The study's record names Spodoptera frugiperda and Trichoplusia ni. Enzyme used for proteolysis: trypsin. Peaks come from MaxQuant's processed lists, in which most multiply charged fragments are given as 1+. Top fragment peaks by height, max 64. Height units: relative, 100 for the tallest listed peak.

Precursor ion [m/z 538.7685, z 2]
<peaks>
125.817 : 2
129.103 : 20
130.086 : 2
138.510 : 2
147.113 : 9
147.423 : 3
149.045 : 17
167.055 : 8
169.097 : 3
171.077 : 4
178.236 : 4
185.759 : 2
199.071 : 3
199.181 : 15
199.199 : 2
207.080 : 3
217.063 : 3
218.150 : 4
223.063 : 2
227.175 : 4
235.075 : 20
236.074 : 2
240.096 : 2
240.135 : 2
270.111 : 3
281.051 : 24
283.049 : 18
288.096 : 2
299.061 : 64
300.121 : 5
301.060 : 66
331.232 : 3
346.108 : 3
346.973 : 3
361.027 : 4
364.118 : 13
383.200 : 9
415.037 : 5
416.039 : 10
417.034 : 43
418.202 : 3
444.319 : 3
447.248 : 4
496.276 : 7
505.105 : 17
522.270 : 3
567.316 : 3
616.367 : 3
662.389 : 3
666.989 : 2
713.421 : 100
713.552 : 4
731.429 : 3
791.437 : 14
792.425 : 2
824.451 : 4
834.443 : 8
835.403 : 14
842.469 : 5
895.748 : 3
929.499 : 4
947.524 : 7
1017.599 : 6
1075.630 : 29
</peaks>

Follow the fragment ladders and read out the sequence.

The neutral mass calculated from the precursor m/z 538.7685 and charge 2+ is 1075.522 Da.

y-ion series, C-terminus onward, starting at 19.018 (water plus a proton):
y1 147.113: +128.095 = K
y2 218.150: +71.037 = A
y3 331.232: +113.082 = L/I
y4 444.319: +113.087 = L/I
y6 616.367: +172.048 = maybe D + G; order not shown
y7 713.421: +97.054 = P
y8 842.469: +129.048 = E
y9 929.499: +87.030 = S
Mass difference, last y ion to MH+: 147.03 = M(+15.99)

b ions in order from the N-terminus, measured from a proton (1.007):
b2 235.075: +234.068 = maybe M(+15.99) + S; order not shown
b3 364.118: +129.043 = E

That gives M[Oxidation]SEP<gap 172.048>LLAK; these steps do not settle the rest. Mass does not tell L from I, so L stands for either.

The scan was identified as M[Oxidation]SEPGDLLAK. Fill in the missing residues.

GD weighs 172.048, for the gap of 172.048.
Peptide mass: 1075.522 Da (calculated).

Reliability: almost certain, 99%
Fragment ions: 129.10 y1-H2O | 130.09 y1-NH3 | 147.11 y1 | 171.08 b2-CH4SO | 207.08 a2 | 217.06 b2-H2O | 218.15 y2 | 235.08 b2 | 270.11 internal PGD | 300.12 b3-CH4SO | 331.23 y3 | 346.11 b3-H2O | 364.12 b3 | 444.32 y4 | 496.28 internal PGDLL | 567.32 internal PGDLLA | 616.37 y6 | 713.42 y7 | 824.45 y8-H2O | 842.47 y8 | 929.50 y9